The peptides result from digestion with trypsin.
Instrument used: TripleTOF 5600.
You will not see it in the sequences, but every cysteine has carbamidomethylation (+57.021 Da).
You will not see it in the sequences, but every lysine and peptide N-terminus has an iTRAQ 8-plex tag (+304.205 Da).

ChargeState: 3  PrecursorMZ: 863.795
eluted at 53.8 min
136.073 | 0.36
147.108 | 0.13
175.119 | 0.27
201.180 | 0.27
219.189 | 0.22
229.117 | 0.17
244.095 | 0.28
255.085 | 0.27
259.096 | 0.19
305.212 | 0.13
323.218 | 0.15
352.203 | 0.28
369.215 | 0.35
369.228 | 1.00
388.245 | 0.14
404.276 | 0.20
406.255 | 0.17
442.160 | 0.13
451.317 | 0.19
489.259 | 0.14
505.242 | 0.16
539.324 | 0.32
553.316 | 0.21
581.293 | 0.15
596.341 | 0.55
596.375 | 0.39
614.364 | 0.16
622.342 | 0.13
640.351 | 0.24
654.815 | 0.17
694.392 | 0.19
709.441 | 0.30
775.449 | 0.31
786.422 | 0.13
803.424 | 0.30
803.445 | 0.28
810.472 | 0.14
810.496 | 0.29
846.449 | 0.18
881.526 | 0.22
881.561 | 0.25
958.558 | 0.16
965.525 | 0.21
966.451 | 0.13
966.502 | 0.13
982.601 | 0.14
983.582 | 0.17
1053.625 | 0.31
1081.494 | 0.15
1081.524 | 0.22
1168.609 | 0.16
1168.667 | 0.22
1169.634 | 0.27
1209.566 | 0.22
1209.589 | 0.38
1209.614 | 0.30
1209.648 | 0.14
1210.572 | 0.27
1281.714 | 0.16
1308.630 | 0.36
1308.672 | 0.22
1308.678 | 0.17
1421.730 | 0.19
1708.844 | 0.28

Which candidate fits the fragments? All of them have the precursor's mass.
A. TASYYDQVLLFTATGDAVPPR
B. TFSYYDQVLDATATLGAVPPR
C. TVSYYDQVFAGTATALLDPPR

B: TFSYYDQVLDATATLGAVPPR.

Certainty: 0.99
Peak identities: imm(Y) at 136.073; y1 at 175.119; int LD at 229.117; tag ion at 305.212; y3-17 at 352.203; y3 at 369.228; b1 at 406.255; int YYD at 442.160; y5 at 539.324; y6 at 596.341; b3-18 at 622.342; b3 at 640.351; y7 at 709.441; b4 at 803.424; y8 at 810.472; y9 at 881.526; y10-17 at 965.525; b5 at 966.502; y11 at 1053.625; b6 at 1081.524; b7 at 1209.566; y13 at 1281.714; b8 at 1308.630; b9 at 1421.730; b12 at 1708.844